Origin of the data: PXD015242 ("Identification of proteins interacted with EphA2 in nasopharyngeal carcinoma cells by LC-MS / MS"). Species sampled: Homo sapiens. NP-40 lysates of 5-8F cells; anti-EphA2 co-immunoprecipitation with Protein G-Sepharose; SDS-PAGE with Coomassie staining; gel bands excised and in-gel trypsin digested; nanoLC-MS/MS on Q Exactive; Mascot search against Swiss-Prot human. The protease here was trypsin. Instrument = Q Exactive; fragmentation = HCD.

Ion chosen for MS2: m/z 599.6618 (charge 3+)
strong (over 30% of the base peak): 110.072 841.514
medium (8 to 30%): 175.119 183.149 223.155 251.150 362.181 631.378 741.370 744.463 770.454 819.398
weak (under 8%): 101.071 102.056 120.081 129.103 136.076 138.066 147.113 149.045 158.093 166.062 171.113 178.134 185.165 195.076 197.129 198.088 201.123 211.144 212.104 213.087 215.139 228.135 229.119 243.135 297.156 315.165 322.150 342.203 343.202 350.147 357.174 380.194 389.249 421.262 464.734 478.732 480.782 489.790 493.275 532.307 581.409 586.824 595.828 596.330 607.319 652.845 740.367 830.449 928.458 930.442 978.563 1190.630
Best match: HLEINPDHPIVE[Methyl]TLR
Certainty: fairly confident
Alternative assignments: none found
Monoisotopic mass: 1795.9581 Da
Error: +3.1 ppm
Matched intensity: 75%
Cleavages seen: 12 of 14
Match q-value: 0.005
Protein match: Heat shock protein HSP 90-beta (HSP90AB1, P08238)
Residues: 625-639
Annotation: imm(H) at 110.072, y7 at 841.514, b2 at 251.150, a2 at 223.155, internal PI-CO at 183.149, y5 at 631.378, y1 at 175.119, b7 at 819.398, b3-H2O at 362.181, y6 at 744.463, y7++ at 421.262, b5 at 607.319, internal LE at 243.135, internal PI at 211.144, internal TL at 215.139, y8++ at 489.790, y8 at 978.563, y4 at 532.307, b3 at 380.194, internal PDH at 350.147, b4 at 493.275, b8++ at 478.732, y10-H2O++ at 586.824, y8-H2O++ at 480.782, y14++ at 830.449, internal TL-H2O at 197.129, internal IN at 228.135, y10++ at 595.828, internal PD at 213.087, imm(E) at 102.056, y3 at 389.249, y11++ at 652.845, internal EIN at 357.174, internal NP at 212.104, y1-NH3 at 158.093